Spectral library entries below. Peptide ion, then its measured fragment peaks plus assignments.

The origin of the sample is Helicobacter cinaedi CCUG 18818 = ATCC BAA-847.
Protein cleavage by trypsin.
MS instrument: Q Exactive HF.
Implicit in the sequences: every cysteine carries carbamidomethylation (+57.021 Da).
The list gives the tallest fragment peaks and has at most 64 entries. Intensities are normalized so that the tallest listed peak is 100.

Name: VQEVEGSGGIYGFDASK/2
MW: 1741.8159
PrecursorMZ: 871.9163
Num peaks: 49
110.071 18
120.080 25 Imm-F
120.807 11
129.102 36 y1-H2O
136.064 15
136.076 47 Imm-Y
144.067 13
147.112 24 y1
150.318 13
152.057 34
173.129 15
175.121 21
183.113 24
201.124 66
211.107 34 b2-NH3
215.237 29
225.100 20
227.175 26
228.135 62 b2
229.117 100
259.093 23
273.158 22
278.268 17
288.193 40
304.002 39
340.259 24
357.177 66 b3
358.164 55
372.190 19
420.209 30 y4
442.163 43
461.183 62
471.257 36
485.272 42
527.089 19
532.217 52
584.341 73
624.294 80 y6
645.304 36
787.356 76 y7
853.426 38
862.946 22
912.381 23
1014.475 51 y10
1075.441 24
1158.538 75 y12
1209.040 22
1287.580 70 y13
1386.653 31 y14
Estimated confidence: 0.99

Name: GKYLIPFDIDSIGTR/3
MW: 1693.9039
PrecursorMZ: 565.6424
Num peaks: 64
120.081 17 Imm-F
129.103 17
136.076 7 Imm-Y
147.113 5
158.093 8 y1-NH3
169.134 42
175.119 20 y1
186.124 16 b2
187.144 7
199.181 8
201.124 20 internal SI
215.140 5
217.136 76
229.119 10 internal DI
245.130 25
249.160 9 internal YL-CO
254.124 5
260.196 14
261.090 10
277.155 17 internal YL
286.139 8
299.207 7
304.027 19
316.160 14 y3-NH3
322.709 11
331.177 12 b3-H2O
333.188 51 y3
349.187 11 b3
360.156 52 internal PFD
374.174 10
375.224 7
399.224 16
433.247 7
434.277 10 a4
444.259 6 b4-H2O
445.246 15 b4-NH3
446.272 20 y4
462.270 34 b4
473.241 13
515.297 5 y5-H2O
518.334 7 internal KYLI
530.331 5
533.305 69 y5
545.330 17
547.358 23 a5
559.323 6
560.785 9 y10(2+)
575.356 44 b5
588.268 9 internal PFDID
630.323 9 y6-H2O
648.331 100 y6
658.413 20
672.411 6 b6
757.485 16
761.415 32 y7
858.427 6 y8-H2O
868.513 8
876.442 47 y8
886.529 34
903.525 9
934.504 17 b8
1017.571 15
1023.509 22 y9
1120.563 6 y10
Estimated confidence: 0.99

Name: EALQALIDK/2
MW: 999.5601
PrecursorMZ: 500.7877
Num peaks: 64
101.071 16 Imm-Q
102.055 10 a1
120.081 5
129.102 24 y1-H2O
130.086 20 y1-NH3
131.118 13
136.076 27
143.118 43
147.113 43 y1
155.082 32
157.133 18 internal AL-CO
159.113 19
171.113 20
173.092 48 a2
183.077 28 b2-H2O
183.148 13
185.128 22 internal AL
187.109 7
199.181 9
200.103 11 internal QA
201.087 35 b2
201.123 7 internal ID-CO
214.230 6
225.124 6
226.119 9
229.118 5 internal ID
242.149 35
244.130 9 y2-H2O
245.113 6 y2-NH3
262.140 100 y2
268.165 15
286.140 6
296.160 30 b3-H2O
298.214 5 internal ALI
304.009 9
313.187 60 internal ALQ
335.202 13 y6-H2O(2+)
362.203 13
375.224 56 y3
381.250 9
386.223 10
398.281 6
407.244 7
413.239 7 internal ALID
424.219 24 b4-H2O
426.271 12 internal LQAL
433.240 19
472.272 14
488.310 45 y4
495.256 20 b5-H2O
523.289 8
546.326 17
559.345 94 y5
603.347 24
645.393 9
669.391 15 y6-H2O
670.378 75 y6-NH3
687.405 36 y6
716.434 21
720.352 5
760.418 15
800.484 19 y7
813.483 14
831.458 24
Estimated confidence: 0.99

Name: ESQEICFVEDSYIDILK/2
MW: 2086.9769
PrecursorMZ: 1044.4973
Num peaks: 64
101.071 40 Imm-Q
129.103 24 y1-H2O
130.086 14 y1-NH3
136.076 16 Imm-Y
147.113 24 y1
169.134 12
197.128 12
199.072 16 b2-H2O
216.098 26 internal SQ
229.117 17 internal VE
240.099 12 internal QE-H2O
241.082 48
243.135 11 internal EI
258.109 77 internal QE
260.196 32 y2
274.122 12 internal IC
280.111 15 internal CF-CO
286.139 36
303.998 15
308.107 22 internal CF
309.119 75
327.130 93 b3-H2O
345.141 54 b3
354.168 12
355.126 12
356.162 18
371.192 20 internal QEI
373.282 25 y3
407.177 20 internal CFV
438.163 11
439.149 16
456.172 100 b4-H2O
458.226 11 internal SQEI
474.183 82 b4
479.213 13 internal DSYI
488.308 54 y4
528.213 21
536.216 12 internal CFVE
542.246 12
569.256 27 b5-H2O
587.268 18 b5
594.241 16
601.393 28 y5
608.263 11
651.242 13
707.327 12
723.285 22
764.452 12 y6
800.426 14
822.349 11
836.366 11
851.493 43 y7
966.511 32 y8
1042.548 11
1077.546 11 y9-H2O
1095.553 60 y9
1194.623 51 y10
1333.684 11
1341.697 44 y11
1447.708 12
1448.707 14
1484.698 13 y12-NH3
1501.728 56 y12
1614.823 18 y13
Estimated confidence: 0.98

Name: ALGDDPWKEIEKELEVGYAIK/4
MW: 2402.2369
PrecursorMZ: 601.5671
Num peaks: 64
102.055 6 Imm-E
119.687 3
120.081 9
127.050 7
129.102 38 y1-H2O
130.086 10 y1-NH3
135.636 3
136.076 13 Imm-Y
136.792 4
143.118 6 internal LG-CO
146.977 4
147.077 9
147.112 23 y1
153.987 4
157.133 100 a2
159.093 6 Imm-W
171.113 6 internal LG
173.011 5
173.055 6 internal GD
185.128 19 b2
215.139 6
216.100 4
240.135 8 internal KE-H2O
240.603 4
256.145 5 internal PW-CO
258.144 5 internal KE
260.197 15 y2
284.138 11 internal PW
288.084 7 internal GDD
292.130 5 internal GYA
304.033 18
329.101 9
331.233 10 y3
385.130 5
412.233 7 internal PWK
520.777 7
541.275 6 internal PWKE
551.315 18 y5
571.216 5
577.317 8
595.312 6
633.330 7
639.862 5
644.686 12 y16(3+)
650.386 17 y6
654.352 6
655.308 6
664.312 6
740.377 7 y19(3+)
740.710 23
761.409 9 y7-H2O
779.423 22 y7
783.414 6
815.382 9
824.965 7 y14(2+)
828.349 9
890.486 5
892.509 23 y8
893.976 5
941.439 12
942.539 17
966.531 7 y16(2+)
1021.553 16 y9
1070.474 14
Estimated confidence: 0.99

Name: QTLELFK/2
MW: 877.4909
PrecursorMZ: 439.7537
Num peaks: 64
101.071 9 a1
102.055 9 Imm-E
110.072 6
112.076 6
120.081 82 Imm-F
129.066 5
129.102 70 y1-H2O
130.086 62 y1-NH3
136.076 8
139.087 5
140.071 37
147.113 98 y1
167.082 13
175.119 16
184.108 25
185.092 29
187.144 28 internal TL-CO
194.092 12
195.076 13
197.129 7 internal TL-H2O
199.180 5
201.122 4
202.118 4 a2
212.103 27 b2-H2O
213.086 11 b2-NH3
215.139 23 internal TL
230.129 7
233.164 15 internal LF-CO
243.134 58 internal LE
244.166 6
259.076 5
261.159 7 internal LF
276.170 16 y2-H2O
280.165 25
288.203 9
294.181 100 y2
298.176 5
307.178 9
308.160 18
325.189 10 b3-H2O
326.172 11 b3-NH3
344.182 8 internal TLE
356.217 13 internal LEL
401.286 11
402.244 6
407.266 49 y3
421.741 5
426.234 9
430.242 4
430.748 47 parent-H2O(2+)
454.230 85 b4-H2O
455.220 19
514.370 5
518.297 39 y4-H2O
536.308 53 y4
539.321 10
549.304 4
567.314 54 b5-H2O
601.402 17
602.361 12
649.392 40 y5
686.383 6
714.384 8 b6-H2O
750.445 11 y6
Estimated confidence: 0.99